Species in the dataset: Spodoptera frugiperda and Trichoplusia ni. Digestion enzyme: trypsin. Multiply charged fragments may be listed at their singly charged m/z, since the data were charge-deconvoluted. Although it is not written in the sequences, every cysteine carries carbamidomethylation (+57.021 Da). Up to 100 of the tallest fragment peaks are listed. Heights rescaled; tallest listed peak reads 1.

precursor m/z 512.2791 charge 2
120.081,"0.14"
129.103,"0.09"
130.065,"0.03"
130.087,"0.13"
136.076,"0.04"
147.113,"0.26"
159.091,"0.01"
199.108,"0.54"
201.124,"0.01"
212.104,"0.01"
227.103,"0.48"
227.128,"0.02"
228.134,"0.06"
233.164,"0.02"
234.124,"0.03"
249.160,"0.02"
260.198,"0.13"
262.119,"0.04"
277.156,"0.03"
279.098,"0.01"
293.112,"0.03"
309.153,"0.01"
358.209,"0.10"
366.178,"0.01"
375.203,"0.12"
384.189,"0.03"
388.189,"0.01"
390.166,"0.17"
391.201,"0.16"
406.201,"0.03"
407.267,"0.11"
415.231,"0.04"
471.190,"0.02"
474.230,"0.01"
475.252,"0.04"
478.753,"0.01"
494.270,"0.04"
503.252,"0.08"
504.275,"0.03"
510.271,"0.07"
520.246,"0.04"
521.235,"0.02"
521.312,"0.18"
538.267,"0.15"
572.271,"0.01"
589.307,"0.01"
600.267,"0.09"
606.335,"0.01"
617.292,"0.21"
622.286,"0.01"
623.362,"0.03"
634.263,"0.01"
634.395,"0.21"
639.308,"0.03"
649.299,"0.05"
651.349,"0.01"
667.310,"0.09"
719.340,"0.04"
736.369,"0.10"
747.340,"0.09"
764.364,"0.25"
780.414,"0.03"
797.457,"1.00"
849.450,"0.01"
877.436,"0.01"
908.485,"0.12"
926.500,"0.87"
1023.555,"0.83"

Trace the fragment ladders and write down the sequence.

The neutral mass is 1022.544 Da for the 2+ precursor at m/z 512.2791.

y series from the C-terminal end, starting value H2O + H+ (19.018):
y1 147.113: +128.095 = K
y2 260.198: +113.085 = L/I
y3 407.267: +147.069 = F
y4 521.312: +114.045 = N
y5 634.395: +113.083 = L/I
y6 797.457: +163.062 = Y
y7 926.500: +129.043 = E
Remaining mass between the last y ion and MH+: 97.05 = P

b ladder, starting at 1.007 for a proton, read from the N-terminus:
b2 227.103: +226.096 = a gap, perhaps E + P
b3 390.166: +163.063 = Y
b4 503.252: +113.086 = L/I
b5 617.292: +114.040 = N
b6 764.364: +147.072 = F
From the final b ion to the whole peptide (MH+ minus water): 241.18 = a gap, perhaps K + L/I

The matching peptide is PEYLNFIK; 1022.544 Da is its calculated mass. The steps do not tell L from I, so the letters chosen there are not shown by the ladders.

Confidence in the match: 0.99
Annotated peaks:
Imm-F: 120.081
y1-H2O+: 129.103
y1-NH3+: 130.087
Imm-Y: 136.076
y1+: 147.113
a2+: 199.108
b2+: 227.103
LN internal: 228.134
NF-CO internal: 234.124
YL-CO internal: 249.160
y2+: 260.198
NF internal: 262.119
YL internal: 277.156
EY internal: 293.112
LNF internal: 375.203
EYL-H2O internal: 388.189
b3+: 390.166
YLN internal: 391.201
EYL internal: 406.201
y3+: 407.267
a4+: 475.252
b4+: 503.252
y4+: 521.312
YLNF internal: 538.267
b5-NH3+: 600.267
b5+: 617.292
y5+: 634.395
a6+: 736.369
b6-NH3+: 747.340
b6+: 764.364
y6+: 797.457
y7-H2O+: 908.485
y7+: 926.500
prec+: 1023.555